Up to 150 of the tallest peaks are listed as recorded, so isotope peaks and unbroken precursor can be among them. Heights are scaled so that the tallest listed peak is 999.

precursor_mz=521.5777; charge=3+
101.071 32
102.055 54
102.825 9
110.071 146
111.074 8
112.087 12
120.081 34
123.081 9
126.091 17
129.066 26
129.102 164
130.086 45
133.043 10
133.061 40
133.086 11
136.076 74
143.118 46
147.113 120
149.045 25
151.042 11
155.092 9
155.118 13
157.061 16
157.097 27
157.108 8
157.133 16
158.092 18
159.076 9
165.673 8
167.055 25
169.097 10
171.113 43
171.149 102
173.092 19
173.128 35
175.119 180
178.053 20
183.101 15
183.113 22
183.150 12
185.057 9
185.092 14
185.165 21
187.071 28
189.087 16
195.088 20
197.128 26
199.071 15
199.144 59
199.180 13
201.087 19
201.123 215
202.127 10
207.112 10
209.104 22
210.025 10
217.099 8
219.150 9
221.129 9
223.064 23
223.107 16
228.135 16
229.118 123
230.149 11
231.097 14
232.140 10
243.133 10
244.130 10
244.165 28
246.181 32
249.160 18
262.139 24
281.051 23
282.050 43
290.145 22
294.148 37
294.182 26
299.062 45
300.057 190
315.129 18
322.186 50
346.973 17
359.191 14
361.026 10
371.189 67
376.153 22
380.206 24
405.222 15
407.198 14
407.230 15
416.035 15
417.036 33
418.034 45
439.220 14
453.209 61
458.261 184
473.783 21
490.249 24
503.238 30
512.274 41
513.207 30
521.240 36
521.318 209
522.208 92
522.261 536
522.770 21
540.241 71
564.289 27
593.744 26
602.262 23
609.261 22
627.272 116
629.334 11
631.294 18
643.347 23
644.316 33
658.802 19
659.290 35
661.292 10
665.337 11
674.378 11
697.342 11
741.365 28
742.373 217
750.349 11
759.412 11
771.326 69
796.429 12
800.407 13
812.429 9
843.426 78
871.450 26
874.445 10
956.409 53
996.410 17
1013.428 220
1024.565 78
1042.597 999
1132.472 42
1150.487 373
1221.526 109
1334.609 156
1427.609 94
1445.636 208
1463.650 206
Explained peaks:
mz,ion
101.07,immonium Q
102.06,immonium E
110.07,immonium H
111.07,immonium H M+1
112.09,immonium R-NH3
136.08,immonium Y
157.11,y1-H2O
158.09,y1-NH3
175.12,y1
201.12,a2
202.13,a2 M+1
229.12,b2
290.15,y2
322.19,int(LAH)
453.21,y3
503.24,b11-H2O^2
540.24,y4
602.26,y12-H2O^2
609.26,y5-H2O
627.27,y5
658.80,y13-H2O^2
659.29,y13-NH3^2
771.33,y7
956.41,y9
996.41,y10-NH3
1013.43,y10
1132.47,y11-H2O
1150.49,y11
1221.53,y12
1334.61,y13
1445.64,y14-H2O
1463.65,y14
Call: VELAHGGQGSSSYDR
Confidence in the match: very high
Modifications: none | Chemical formula: C64H99N21O25 | Explained intensity: 35% | Bond coverage: 12 of 14 | Neutral mass: 1561.711 Da

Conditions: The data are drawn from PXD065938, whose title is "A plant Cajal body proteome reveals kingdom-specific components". The sample is from Nicotiana benthamiana. Sample details: material: leaf nuclear fractions and isolated Cajal bodies; extract: fluorescence-activated sorted nuclei and particles, crosslink reversed; method: label-free, Orbitrap Exploris 480, top20 HCD; pooled peak list. Proteolysis was carried out with trypsin. Where isotope peaks gave a fragment's charge, it was converted to its singly charged m/z.